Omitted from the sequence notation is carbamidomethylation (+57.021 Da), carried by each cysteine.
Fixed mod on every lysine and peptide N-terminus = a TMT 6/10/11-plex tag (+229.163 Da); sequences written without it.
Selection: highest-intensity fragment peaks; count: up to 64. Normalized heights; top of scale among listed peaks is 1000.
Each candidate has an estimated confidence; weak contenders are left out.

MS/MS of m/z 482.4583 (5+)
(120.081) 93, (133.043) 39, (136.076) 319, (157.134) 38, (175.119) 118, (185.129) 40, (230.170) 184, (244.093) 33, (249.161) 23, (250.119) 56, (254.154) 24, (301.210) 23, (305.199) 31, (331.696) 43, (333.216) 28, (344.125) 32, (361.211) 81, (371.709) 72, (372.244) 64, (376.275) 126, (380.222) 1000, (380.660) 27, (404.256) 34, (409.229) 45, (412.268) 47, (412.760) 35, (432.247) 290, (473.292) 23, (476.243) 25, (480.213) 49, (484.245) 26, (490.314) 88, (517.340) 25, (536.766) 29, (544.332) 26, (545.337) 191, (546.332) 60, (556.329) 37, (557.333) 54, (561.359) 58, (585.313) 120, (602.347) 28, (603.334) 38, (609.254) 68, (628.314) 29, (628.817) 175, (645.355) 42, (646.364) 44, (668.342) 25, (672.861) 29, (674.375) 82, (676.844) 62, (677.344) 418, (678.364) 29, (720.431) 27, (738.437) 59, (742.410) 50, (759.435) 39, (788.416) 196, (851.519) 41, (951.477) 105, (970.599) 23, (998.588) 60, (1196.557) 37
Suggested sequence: MALENYLAALQSDPPRPHR (99%)
PTMs: only the fixed ones | Calculated monoisotopic mass: 2407.2633 Da | Precursor mass error: -3.4 ppm | Matched intensity: 57% | Bond coverage: 11 of 18 | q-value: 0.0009 | Taxon: Homo sapiens | Precursor neutral mass: 2407.255 Da | Residues the ladder does not order: A8-D13, P15-R16, P17-H18
Assigned peaks: y6++ at 380.222; immonium Y at 136.076; b2 at 432.247; b5 at 788.416; b3 at 545.337; intact tag at 230.170; y1 at 175.119; b6 at 951.477; b4 at 674.375; b1 at 361.211; y6-NH3++ at 371.709; y6-NH3 at 742.410; y3 at 409.229; y5++ at 331.696; y5-NH3 at 645.355; internal AL at 185.129; y6 at 759.435; internal AL-CO at 157.134; a2 at 404.256; internal EN at 244.093; y9-NH3++ at 536.766; y12++ at 672.861; a1 at 333.216; a3 at 517.340

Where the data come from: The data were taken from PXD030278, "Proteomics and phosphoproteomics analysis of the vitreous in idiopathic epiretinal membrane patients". The sample comes from Homo sapiens. The study characterizes the vitreous proteome and phosphoproteome of patients with idiopathic epiretinal membrane, compared with patients with idiopathic macular hole as controls, to find fibrosis-related biomarkers and therapeutic targets. Samples were TMT-labelled and pooled, with parallel reaction monitoring used for verification. Sample details: material: vitreous humor. Digestion protease: trypsin. The instrument in this experiment was Orbitrap Exploris 480; ions were fragmented by HCD.